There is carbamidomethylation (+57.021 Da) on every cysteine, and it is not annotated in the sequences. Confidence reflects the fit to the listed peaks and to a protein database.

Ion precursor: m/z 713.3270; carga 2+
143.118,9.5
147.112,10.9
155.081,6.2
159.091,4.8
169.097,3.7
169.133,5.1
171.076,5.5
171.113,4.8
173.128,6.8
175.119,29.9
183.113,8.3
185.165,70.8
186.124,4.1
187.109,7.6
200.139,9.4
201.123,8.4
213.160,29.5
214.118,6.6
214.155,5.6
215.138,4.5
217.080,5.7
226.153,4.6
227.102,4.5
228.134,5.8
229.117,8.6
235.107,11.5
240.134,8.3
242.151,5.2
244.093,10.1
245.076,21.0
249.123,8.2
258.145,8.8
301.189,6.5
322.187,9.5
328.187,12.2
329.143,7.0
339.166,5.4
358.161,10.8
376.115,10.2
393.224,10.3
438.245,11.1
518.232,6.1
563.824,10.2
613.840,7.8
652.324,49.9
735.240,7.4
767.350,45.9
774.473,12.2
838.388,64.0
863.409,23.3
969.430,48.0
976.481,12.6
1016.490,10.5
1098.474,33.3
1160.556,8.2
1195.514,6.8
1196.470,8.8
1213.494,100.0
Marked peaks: 175.119 = y1, 322.187 = y2, 393.224 = y3, 652.324 = y5, 767.350 = y6, 838.388 = y7, 969.430 = y8, 1098.474 = y9, 1213.494 = y10, 213.160 = b2, 328.187 = b3, 1196.470 = y10-NH3, 185.165 = a2, 201.123 = internal LD-CO, 217.080 = internal DE-CO, 229.117 = internal LD, 244.093 = internal DQ, 245.076 = internal DE, 358.161 = internal LDE, 376.115 = internal DEM
Peptide: VLDEMADQMAFR
Certainty: 99%
Also possible: nothing close
Molecular formula: C60H96N16O20S2; Monoisotopic mass: 1424.6428 Da; Precursor error: -2.4 ppm; Matched intensity: 67%; Protein: Biopterin-dependent aromatic amino acid hydroxylase family profile domain-containing protein (Bd3537, Q6MHK4); Residues: 280-291; Species: Bdellovibrio bacteriovorus; Neutral mass: 1424.639 Da

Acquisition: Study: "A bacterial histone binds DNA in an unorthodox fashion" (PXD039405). The sample: organism: Bdellovibrio bacteriovorus; material: cells; extract: whole cell extract; method: Q Exactive, HCD, 120 min gradient. Proteins were cut into peptides with trypsin. Fragment ions were generated by HCD.